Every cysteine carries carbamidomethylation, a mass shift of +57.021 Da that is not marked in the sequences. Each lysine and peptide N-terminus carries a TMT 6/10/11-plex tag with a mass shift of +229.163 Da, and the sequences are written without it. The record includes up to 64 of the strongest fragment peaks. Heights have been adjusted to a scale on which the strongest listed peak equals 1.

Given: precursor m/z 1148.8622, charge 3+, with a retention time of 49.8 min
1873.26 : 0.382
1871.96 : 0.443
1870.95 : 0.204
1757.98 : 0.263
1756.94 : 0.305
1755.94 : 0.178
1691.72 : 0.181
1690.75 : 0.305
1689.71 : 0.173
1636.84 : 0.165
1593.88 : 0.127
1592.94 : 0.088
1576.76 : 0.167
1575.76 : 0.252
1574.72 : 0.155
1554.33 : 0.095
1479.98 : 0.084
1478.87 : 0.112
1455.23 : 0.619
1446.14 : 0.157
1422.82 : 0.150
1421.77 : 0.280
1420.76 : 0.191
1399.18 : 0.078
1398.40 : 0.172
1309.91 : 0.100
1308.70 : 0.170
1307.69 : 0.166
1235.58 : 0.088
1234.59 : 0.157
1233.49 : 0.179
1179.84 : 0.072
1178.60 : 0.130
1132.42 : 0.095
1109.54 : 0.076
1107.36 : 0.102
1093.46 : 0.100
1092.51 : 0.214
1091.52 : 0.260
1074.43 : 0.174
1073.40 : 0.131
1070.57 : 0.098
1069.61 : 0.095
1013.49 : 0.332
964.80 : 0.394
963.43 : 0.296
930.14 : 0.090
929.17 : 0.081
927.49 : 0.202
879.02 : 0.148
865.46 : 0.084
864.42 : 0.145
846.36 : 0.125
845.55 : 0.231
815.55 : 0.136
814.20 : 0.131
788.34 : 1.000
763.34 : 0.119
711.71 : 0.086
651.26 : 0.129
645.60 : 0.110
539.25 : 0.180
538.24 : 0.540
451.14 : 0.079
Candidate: LLGSYTVQSELGDYDPDECGSDYISEFR (99%)
Modified residues: only the fixed ones | Molecular formula: C147[13C]4H223N34[15N]O55S | Monoisotopic mass: 3443.5554 Da | Matched intensity: 40% | Bond coverage: 17 of 27 | Taxon: Homo sapiens
Fragment assignments:
m/z 451.14: y_3
m/z 538.24: y_4
m/z 651.26: y_5
m/z 814.20: y_6
m/z 929.17: y_7
m/z 1073.40: y_9
m/z 1233.49: y_10
m/z 1574.72: y_13
m/z 1689.71: y_14
m/z 845.55: y_14++
m/z 1069.61: y_18++
m/z 763.34: b_5
m/z 864.42: b_6
m/z 963.43: b_7
m/z 1091.52: b_8
m/z 1178.60: b_9
m/z 1307.69: b_10
m/z 1420.76: b_11
m/z 1592.94: b_13
m/z 1755.94: b_14
m/z 1870.95: b_15
m/z 1575.76: b_13-NH3
m/z 539.25: y_4 isotope
m/z 865.46: b_6 isotope
m/z 1092.51: b_8 isotope
m/z 1234.59: y_10 isotope
m/z 1308.70: b_10 isotope
m/z 1576.76: b_13-NH3 isotope

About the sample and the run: The sample comes from Homo sapiens. Experimental condition: material: cells (streptavidin-enriched proximity-labeled proteins); genotype: doxycycline-inducible AT1R-APEX overexpression; extract: biotin-streptavidin enrichment; method: TMT multiplexed labeling, Orbitrap. Digestion was done with trypsin. Ions fragmented via CID. The fragment scans are low resolution (about ±0.5 m/z).